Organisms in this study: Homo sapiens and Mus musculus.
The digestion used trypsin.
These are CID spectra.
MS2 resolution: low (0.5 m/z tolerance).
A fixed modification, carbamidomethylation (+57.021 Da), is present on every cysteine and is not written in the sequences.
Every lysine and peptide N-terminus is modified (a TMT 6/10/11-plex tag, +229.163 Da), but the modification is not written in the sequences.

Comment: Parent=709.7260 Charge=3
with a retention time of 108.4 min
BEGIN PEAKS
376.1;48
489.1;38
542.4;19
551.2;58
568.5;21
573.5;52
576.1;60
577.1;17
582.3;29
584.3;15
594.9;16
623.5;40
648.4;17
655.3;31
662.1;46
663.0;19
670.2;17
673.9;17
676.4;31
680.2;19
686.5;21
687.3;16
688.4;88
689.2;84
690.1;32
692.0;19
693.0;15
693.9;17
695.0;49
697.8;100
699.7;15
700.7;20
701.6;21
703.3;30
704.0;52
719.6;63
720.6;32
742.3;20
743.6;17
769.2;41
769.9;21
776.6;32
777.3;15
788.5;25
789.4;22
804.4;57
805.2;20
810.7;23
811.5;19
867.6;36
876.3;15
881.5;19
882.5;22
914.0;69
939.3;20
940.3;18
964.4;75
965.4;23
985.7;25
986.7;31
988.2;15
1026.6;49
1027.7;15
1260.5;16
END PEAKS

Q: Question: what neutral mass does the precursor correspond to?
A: By the relation M = (m/z − 1.00728) × 3, M is 2126.156 Da.

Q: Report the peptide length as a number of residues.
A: The peptide has 16 residues.

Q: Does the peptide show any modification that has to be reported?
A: No, none.

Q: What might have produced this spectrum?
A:
1. APSVANIGSHCDLSLK (99%)

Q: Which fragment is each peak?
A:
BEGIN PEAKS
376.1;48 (y1)
489.1;38 (y2)
542.4;19 (none)
551.2;58 (y7^2)
568.5;21 (none)
573.5;52 (none)
576.1;60 (y3)
577.1;17 (y3 iso1)
582.3;29 (b10^2)
584.3;15 (b4)
594.9;16 (y8^2)
623.5;40 (y9^2)
648.4;17 (none)
655.3;31 (b5)
662.1;46 (b11^2)
663.0;19 (none)
670.2;17 (none)
673.9;17 (none)
676.4;31 (none)
680.2;19 (y10^2)
686.5;21 (none)
687.3;16 (none)
688.4;88 (none)
689.2;84 (none)
690.1;32 (none)
692.0;19 (none)
693.0;15 (none)
693.9;17 (none)
695.0;49 (none)
697.8;100 (none)
699.7;15 (none)
700.7;20 (none)
701.6;21 (none)
703.3;30 (none)
704.0;52 (none)
719.6;63 (b12^2)
720.6;32 (none)
742.3;20 (none)
743.6;17 (none)
769.2;41 (b6)
769.9;21 (none)
776.6;32 (b13^2)
777.3;15 (none)
788.5;25 (none)
789.4;22 (none)
804.4;57 (y5)
805.2;20 (y5 iso1)
810.7;23 (b14-H2O^2)
811.5;19 (none)
867.6;36 (none)
876.3;15 (b15^2)
881.5;19 (none)
882.5;22 (b7)
914.0;69 (y15^2)
939.3;20 (b8)
940.3;18 (none)
964.4;75 (y6)
965.4;23 (y6 iso1)
985.7;25 (none)
986.7;31 (none)
988.2;15 (none)
1026.6;49 (b9)
1027.7;15 (b9 iso1)
1260.5;16 (none)
END PEAKS

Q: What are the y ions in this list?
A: y1, y2, y3, y5, y6, y7, y8, y9, y10 and y15.

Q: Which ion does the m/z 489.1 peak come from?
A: Peak at m/z 489.1, assigned y2: the last 2 residues (LK), charge 1+.